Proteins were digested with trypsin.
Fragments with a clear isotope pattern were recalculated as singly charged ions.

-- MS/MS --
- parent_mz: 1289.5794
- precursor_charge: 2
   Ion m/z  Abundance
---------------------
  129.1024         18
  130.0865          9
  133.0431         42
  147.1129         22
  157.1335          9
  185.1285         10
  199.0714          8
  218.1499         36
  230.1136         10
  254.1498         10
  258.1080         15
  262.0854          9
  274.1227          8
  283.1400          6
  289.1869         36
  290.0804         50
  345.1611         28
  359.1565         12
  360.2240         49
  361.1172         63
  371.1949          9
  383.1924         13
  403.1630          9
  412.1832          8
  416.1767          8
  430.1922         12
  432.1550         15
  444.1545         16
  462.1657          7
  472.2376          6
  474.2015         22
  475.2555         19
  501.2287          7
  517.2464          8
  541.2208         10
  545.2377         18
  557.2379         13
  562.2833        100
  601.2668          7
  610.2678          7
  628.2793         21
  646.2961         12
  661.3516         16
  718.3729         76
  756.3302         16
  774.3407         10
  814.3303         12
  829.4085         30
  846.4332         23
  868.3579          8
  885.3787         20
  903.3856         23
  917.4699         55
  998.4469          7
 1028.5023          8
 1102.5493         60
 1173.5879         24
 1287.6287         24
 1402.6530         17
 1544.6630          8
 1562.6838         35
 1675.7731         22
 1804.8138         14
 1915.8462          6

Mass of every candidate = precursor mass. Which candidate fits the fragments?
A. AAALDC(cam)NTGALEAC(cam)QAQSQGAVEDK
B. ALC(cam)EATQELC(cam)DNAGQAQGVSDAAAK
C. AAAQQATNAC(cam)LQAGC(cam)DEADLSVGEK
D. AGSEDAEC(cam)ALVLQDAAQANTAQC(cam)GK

ALC(cam)EATQELC(cam)DNAGQAQGVSDAAAK, option B.

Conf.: 0.99
Fragment matches: y1 147.1129 | y2 218.1499 | y3 289.1869 | y4 360.2240 | y5 475.2555 | y6 562.2833 | y7 661.3516 | y8 718.3729 | y9 846.4332 | y10 917.4699 | y12 1102.5493 | y13 1173.5879 | y14 1287.6287 | y15 1402.6530 | y16 1562.6838 | y17 1675.7731 | y18 1804.8138 | b2 185.1285 | b3 345.1611 | b4 474.2015 | b5 545.2377 | b7 774.3407 | b8 903.3856 | y1-H2O 129.1024 | y1-NH3 130.0865 | y9-NH3 829.4085 | y11-NH3 1028.5023 | y16-H2O 1544.6630 | y19-NH3 1915.8462 | b6-H2O 628.2793 | b7-H2O 756.3302 | b8-H2O 885.3787 | a2 157.1335 | a5 517.2464 | internal TQ 230.1136 | internal QE 258.1080 | internal C(cam)E-CO 262.0854 | internal LC(cam) 274.1227 | internal C(cam)E 290.0804 | internal TQE 359.1565 | internal C(cam)EA 361.1172 | internal QEL 371.1949 | internal LC(cam)E 403.1630 | internal EATQ 430.1922 | internal C(cam)EAT 462.1657 | internal TQEL 472.2376 | immonium C(cam) 133.0431